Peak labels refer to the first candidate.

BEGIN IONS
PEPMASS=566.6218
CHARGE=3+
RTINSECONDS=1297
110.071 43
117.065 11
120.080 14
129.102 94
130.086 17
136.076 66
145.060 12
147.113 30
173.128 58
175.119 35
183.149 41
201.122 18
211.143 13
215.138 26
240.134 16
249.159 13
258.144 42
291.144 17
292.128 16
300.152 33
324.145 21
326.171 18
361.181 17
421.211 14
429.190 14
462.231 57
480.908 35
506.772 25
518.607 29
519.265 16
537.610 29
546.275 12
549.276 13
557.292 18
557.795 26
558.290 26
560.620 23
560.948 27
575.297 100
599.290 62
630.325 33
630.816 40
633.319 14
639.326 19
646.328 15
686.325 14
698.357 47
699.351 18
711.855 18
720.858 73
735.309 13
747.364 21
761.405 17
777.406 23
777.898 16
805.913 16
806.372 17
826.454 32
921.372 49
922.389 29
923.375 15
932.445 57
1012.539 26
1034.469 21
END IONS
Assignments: 175.119 y1 +R, 361.181 y3 +GE, 462.231 y4 +T, 599.290 y5 +H, 300.152 y5^2, 698.357 y6 +V, 826.454 y7 +K, 1012.539 y8 +W, 506.772 y8^2, 575.297 y9^2 +H, 639.326 y10^2 +Q, 720.858 y11^2 +Y, 480.908 y11^3, 777.406 y12^2 +L, 518.607 y12^3, 805.913 y13^2 +G, 537.610 y13^3, 145.060 b2 +SG, 258.144 b3 +L, 421.211 b4 +Y, 549.276 b5 +Q, 686.325 b6 +H, 291.144 y5-H2O^2, 630.325 y10-H2O^2, 630.816 y10-NH3^2, 711.855 y11-H2O^2, 240.134 b3-H2O, 117.065 a2, 560.620 precursor-H2O^3, 560.948 precursor-NH3^3, 292.128 internal YQ, 324.145 internal HW, 429.190 internal YQH, 110.071 H immonium, 136.076 Y immonium
Best match: SGLYQHWKVHTGER
Confidence: firm, 99%
Modified residues: none
Formula: C76H112N24O21
Mass error: +0.1 ppm
Matched intensity: 60%
Cleavages seen: 12 of 13
Residues whose order the peaks leave open: G12-E13

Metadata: Recorded for this sample: run type: standard. The experiment used HCD for fragmentation. Source: synthetic peptides.